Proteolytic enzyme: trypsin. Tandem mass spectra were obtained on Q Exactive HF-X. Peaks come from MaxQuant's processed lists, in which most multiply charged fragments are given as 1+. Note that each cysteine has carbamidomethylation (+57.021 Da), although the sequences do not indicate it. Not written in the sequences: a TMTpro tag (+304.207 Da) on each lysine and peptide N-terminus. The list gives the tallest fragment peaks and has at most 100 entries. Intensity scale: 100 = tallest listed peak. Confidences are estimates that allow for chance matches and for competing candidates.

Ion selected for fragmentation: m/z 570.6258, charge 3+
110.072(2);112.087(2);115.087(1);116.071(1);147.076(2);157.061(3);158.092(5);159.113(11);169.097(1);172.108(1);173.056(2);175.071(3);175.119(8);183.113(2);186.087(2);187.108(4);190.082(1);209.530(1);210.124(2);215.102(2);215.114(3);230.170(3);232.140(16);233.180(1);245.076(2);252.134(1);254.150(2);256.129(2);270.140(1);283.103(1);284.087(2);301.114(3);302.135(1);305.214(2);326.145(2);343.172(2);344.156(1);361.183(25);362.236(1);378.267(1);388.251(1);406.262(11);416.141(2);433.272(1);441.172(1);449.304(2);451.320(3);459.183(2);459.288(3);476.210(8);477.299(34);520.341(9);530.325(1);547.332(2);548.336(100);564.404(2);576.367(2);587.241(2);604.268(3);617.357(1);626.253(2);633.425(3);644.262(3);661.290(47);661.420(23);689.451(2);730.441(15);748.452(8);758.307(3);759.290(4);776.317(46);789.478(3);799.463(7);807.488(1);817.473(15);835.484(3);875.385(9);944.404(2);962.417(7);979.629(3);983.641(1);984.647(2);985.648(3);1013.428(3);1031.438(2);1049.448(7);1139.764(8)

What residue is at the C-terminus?
Arginine (R)

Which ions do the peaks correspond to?
* 175.119 = y_1 +R
* 232.140 = y_2 +G
* 361.183 = y_3 +E
* 476.210 = y_4 +D
* 604.268 = y_5 +Q
* 661.290 = y_6 +G
* 776.317 = y_7 +D
* 875.385 = y_8 +V
* 962.417 = y_9 +S
* 1049.448 = y_10 +S
* 406.262 = b_1 +T
* 477.299 = b_2 +A
* 548.336 = b_3 +A
* 661.420 = b_4 +L
* 748.452 = b_5 +S
* 835.484 = b_6 +S
* 158.092 = y_1-NH3
* 215.114 = y_2-NH3
* 343.172 = y_3-H2O
* 344.156 = y_3-NH3
* 459.183 = y_4-NH3
* 587.241 = y_5-NH3
* 644.262 = y_6-NH3
* 758.307 = y_7-H2O
* 759.290 = y_7-NH3
* 944.404 = y_9-H2O
* 1031.438 = y_10-H2O
* 459.288 = b_2-H2O
* 530.325 = b_3-H2O
* 730.441 = b_5-H2O
* 817.473 = b_6-H2O
* 378.267 = a_1
* 449.304 = a_2
* 520.341 = a_3
* 633.425 = a_4
* 807.488 = a_6
* 147.076 = int SS-CO
* 157.061 = int SS-H2O
* 159.113 = int SV-CO
* 169.097 = int SV-H2O
* 173.056 = int DG
* 175.071 = int SS
* 186.087 = int GQ
* 187.108 = int SV
* 215.102 = int VD
* 245.076 = int DE
* 301.114 = int DGQ
* 302.135 = int SVD
* 416.141 = int DGQD
* 112.087 = R-NH3 immonium
* 305.214 = intact tag

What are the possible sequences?
TAALSSVDGQDEGR
Reliability: 99%